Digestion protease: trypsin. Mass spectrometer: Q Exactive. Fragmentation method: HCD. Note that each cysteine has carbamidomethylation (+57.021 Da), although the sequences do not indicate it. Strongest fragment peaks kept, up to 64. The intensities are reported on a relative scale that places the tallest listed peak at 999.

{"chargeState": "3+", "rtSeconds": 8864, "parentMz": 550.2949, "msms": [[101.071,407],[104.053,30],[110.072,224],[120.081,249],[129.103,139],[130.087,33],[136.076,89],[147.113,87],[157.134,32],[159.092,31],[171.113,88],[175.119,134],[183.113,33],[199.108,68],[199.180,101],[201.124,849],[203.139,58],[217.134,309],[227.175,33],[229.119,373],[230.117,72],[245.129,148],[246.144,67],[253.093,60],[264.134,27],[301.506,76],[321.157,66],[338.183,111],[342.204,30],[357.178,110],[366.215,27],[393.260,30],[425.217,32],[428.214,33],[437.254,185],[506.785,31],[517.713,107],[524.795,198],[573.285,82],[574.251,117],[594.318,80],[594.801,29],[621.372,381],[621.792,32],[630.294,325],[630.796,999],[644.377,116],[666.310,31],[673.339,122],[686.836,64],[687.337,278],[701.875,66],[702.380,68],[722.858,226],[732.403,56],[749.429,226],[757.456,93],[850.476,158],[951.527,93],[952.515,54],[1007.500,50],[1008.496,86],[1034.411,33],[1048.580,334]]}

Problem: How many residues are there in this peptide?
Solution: The peptide is 14 residues long.

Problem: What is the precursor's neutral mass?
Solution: 1647.863 Da, obtained as 3 × (m/z − 1.00728).

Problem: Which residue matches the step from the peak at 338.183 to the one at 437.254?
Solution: The spacing comes out at 99.071. That corresponds to valine (V), residue mass 99.068.

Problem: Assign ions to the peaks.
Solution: a2 (201.124); imm(Q) (101.071); y5 (621.372); b2 (229.119); y9 (1048.580); internal-PF-CO (217.134); imm(F) (120.081); y6 (749.429); y9 2+ (524.795); y3 (437.254); y7 (850.476); internal-PF (245.129); y1 (175.119); y2 (338.183); b3 (357.178); y8 (951.527); imm(Y) (136.076); internal-PT-CO (171.113); internal-PT (199.108); y12-H2O 2+ isotope (702.380); y12-H2O 2+ (701.875); y2-NH3 (321.157); y6-NH3 (732.403); internal-PTTQ (428.214)

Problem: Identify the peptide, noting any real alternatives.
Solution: DLQPFPTTQALVYR
Confidence: very high, 99%

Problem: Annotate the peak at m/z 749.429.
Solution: The m/z 749.429 peak is y6, meaning the last 6 residues (QALVYR), charge 1+.

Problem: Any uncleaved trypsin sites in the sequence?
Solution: No missed sites.

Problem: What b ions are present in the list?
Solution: b2 and b3.

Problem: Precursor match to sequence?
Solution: We calculate m/z 550.2946, so the error is +0.5 ppm.